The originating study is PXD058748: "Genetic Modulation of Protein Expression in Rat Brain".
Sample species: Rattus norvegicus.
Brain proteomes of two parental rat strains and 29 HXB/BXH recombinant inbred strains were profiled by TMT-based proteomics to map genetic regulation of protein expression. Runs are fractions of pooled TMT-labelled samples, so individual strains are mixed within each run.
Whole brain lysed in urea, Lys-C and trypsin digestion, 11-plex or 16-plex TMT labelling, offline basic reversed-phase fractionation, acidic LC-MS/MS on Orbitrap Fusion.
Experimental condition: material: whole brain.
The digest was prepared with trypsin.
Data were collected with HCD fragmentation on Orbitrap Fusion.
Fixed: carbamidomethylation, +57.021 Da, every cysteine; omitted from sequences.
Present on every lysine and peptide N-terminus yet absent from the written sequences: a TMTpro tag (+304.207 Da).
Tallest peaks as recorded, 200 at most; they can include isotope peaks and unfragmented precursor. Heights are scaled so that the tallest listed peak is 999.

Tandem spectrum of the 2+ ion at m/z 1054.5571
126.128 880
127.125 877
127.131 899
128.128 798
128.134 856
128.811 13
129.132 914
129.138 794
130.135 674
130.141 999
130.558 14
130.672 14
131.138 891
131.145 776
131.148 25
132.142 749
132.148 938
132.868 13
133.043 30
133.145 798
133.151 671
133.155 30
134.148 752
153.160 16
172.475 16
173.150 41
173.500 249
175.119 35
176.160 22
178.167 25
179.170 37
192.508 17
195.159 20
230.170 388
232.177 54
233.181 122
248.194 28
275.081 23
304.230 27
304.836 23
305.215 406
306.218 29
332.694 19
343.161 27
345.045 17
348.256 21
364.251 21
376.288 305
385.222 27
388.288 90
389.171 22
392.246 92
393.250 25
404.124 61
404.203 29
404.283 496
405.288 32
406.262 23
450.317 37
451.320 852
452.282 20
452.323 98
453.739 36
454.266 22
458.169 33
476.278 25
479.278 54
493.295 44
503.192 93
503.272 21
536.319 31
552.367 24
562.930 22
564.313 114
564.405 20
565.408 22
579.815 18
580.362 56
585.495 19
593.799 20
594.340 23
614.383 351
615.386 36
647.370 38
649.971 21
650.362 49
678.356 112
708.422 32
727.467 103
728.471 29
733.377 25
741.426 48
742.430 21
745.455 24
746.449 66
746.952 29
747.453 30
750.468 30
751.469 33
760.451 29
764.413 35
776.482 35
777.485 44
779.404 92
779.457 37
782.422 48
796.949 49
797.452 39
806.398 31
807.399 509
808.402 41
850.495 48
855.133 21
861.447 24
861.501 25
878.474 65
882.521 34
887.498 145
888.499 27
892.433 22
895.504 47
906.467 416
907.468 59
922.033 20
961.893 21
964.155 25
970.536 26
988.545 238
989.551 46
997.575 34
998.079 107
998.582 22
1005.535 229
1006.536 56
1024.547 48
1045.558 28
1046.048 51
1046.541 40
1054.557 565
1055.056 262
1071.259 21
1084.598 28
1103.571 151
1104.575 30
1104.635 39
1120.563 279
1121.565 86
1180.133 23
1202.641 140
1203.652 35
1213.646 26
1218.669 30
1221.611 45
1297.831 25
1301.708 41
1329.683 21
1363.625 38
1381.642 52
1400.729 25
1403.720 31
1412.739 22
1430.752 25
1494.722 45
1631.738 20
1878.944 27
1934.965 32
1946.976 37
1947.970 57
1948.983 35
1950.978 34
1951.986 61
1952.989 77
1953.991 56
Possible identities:
* VCNEVVDTCLYK [99%]
Mods: only the fixed ones
Theoretical neutral mass: 2107.0939 Da
Explained intensity: 84%
Cleavages seen: 11 of 11
Organism: Rattus norvegicus
Peak identities:
reporter 126.128
reporter 127.125
reporter 127.131
reporter 128.128
reporter 128.134
reporter 129.132
reporter 129.138
reporter 130.135
reporter 130.141
reporter 131.138
reporter 131.145
reporter 131.148
reporter 132.142
reporter 132.148
C(cam) immonium 133.043
reporter 133.145
reporter 133.151
reporter 133.155
reporter 134.148
internal CN 275.081
tag ion 305.215
tag ion iso1 306.218
internal NEV 343.161
a1 376.288
internal CNE 404.124
b1 404.283
b1 iso1 405.288
y1 451.320
y1 iso1 452.323
internal CNEV 503.192
a2 536.319
b2 564.313
y2 614.383
y2 iso1 615.386
a3 650.362
b3 678.356
y3 727.467
y3 iso1 728.471
a4 779.404
b4 807.399
b4 iso1 808.402
a5 878.474
y4 887.498
y4 iso1 888.499
b5 906.467
b5 iso1 907.468
y5-18 970.536
y5 988.545
y5 iso1 989.551
b6 1005.535
b6 iso1 1006.536
precursor-18^2+ 1045.558
precursor-17^2+ 1046.048
precursor-17^2+ iso1 1046.541
precursor^2+ 1054.557
precursor^2+ iso1 1055.056
y6 1103.571
y6 iso1 1104.575
b7 1120.563
b7 iso1 1121.565
y7 1202.641
y7 iso1 1203.652
b8 1221.611
y8 1301.708
b9-18 1363.625
b9 1381.642
y9-18 1412.739
y9 1430.752
b10 1494.722
Probable co-eluting peptide: STTSTIESFAAQEK/2 at m/z 1054.57, with b2 493.295, y2 580.362, b3 594.340, y3 708.422, y4 779.457, b5 782.422, y5 850.495, b6 895.504, b7 1024.547, y7 1084.598, b10 1329.683, b11 1400.729